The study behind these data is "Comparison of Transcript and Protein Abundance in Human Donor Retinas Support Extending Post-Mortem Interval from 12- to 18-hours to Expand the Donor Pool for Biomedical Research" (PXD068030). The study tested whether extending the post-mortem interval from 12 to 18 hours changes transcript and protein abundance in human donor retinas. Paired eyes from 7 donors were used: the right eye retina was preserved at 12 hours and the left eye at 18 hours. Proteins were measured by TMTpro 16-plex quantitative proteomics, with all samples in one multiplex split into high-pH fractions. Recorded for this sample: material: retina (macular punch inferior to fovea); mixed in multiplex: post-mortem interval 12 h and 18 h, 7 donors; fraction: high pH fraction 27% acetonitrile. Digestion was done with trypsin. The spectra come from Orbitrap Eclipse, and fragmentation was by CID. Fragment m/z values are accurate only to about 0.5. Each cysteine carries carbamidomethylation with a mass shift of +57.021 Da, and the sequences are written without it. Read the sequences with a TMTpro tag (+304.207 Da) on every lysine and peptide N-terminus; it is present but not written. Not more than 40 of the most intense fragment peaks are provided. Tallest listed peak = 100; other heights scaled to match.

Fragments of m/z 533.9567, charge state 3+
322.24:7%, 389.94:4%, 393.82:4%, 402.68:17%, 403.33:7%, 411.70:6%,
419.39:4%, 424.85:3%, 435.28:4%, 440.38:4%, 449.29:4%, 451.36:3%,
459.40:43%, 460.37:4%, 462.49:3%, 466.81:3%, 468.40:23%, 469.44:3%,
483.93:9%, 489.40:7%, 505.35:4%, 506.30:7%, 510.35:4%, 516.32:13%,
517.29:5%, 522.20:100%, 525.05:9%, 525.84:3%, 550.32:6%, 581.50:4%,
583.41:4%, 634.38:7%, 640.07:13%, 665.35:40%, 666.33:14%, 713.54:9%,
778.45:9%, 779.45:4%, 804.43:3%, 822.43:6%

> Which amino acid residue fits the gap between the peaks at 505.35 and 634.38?
The distance between the peaks is 129.03, which fits the residue mass of glutamate (E), 129.04.

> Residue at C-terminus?
R (arginine).

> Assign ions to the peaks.
322.24: y2
435.28: y3
550.32: y4
665.35: y5
778.45: y6
440.38: y7^2+
483.93: y8^2+
505.35: b2
634.38: b3
822.43: b5
411.70: b5^2+
468.40: b6^2+
583.41: b8^2+
640.07: b9^2+
713.54: b10^2+
804.43: b5-H2O
402.68: b5-H2O^2+
459.40: b6-H2O^2+
666.33: y5 iso1
779.45: y6 iso1

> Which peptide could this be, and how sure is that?
* SIESTLDDLFR [confident]

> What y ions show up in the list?
y2, y3, y4, y5, y6, y7 and y8.